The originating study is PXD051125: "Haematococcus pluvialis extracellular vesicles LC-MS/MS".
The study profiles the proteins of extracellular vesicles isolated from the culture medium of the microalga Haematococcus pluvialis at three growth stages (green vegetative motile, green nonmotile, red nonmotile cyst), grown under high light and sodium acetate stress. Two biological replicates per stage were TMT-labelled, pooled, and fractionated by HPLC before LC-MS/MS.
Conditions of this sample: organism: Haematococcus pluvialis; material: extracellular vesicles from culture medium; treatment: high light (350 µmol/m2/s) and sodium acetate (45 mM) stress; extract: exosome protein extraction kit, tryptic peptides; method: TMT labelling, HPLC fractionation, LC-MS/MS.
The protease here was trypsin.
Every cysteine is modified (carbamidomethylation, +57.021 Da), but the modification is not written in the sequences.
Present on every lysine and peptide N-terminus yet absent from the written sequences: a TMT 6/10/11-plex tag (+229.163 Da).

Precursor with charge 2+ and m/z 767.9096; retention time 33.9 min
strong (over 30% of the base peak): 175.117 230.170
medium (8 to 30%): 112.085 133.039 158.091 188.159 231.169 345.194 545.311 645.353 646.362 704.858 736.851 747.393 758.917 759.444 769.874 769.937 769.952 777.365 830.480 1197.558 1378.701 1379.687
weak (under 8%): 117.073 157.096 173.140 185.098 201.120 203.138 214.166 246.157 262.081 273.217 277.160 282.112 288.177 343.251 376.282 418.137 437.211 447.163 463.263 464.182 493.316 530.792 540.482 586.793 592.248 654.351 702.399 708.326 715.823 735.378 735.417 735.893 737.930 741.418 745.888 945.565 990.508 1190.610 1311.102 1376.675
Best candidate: DTVTLALQCER
Conf.: secure
Mods: only the fixed ones; Calculated monoisotopic mass: 1533.8024 Da; Share of listed intensity explained: 42%; Bond coverage: 7 of 10; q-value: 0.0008; Observed mass: 1533.805 Da
Peak labels: y1 (175.117) | y4 (592.248) | y8 (990.508) | y10 (1190.610) | b1 (345.194) | b3 (545.311) | b4 (646.362) | b5 (759.444) | b6 (830.480) | y1-17 (158.091) | y3-17 (447.163) | precursor-18^2+ (758.917) | int. QCE (418.137) | tag ion (230.170)